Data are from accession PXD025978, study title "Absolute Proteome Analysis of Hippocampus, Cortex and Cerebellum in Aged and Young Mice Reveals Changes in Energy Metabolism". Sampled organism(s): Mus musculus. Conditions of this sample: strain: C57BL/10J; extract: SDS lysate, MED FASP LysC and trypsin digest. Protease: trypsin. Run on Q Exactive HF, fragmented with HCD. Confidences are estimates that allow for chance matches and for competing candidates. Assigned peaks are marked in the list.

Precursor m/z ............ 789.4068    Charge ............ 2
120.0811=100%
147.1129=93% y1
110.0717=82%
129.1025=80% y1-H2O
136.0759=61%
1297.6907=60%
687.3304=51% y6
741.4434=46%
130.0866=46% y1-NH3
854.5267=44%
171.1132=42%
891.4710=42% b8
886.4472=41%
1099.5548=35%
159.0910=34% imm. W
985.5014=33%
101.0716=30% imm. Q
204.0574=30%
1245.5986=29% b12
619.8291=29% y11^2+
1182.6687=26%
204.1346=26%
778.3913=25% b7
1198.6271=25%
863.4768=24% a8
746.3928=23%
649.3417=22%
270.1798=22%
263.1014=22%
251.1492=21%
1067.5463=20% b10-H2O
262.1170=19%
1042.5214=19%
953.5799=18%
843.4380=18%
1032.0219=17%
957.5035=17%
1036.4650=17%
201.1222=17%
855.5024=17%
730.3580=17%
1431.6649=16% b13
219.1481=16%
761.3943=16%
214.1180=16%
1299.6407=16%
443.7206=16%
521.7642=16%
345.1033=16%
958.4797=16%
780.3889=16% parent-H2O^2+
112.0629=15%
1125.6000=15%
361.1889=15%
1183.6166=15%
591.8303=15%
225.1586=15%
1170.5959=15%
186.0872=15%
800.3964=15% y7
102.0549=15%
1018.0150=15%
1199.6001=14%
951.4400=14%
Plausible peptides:
1. (-17.03)-QLDNPARIPPCGWK [0.90]
Matched intensity: 31%
Source protein: Ubiquitin carboxyl-terminal hydrolase 5 (Usp5, P56399)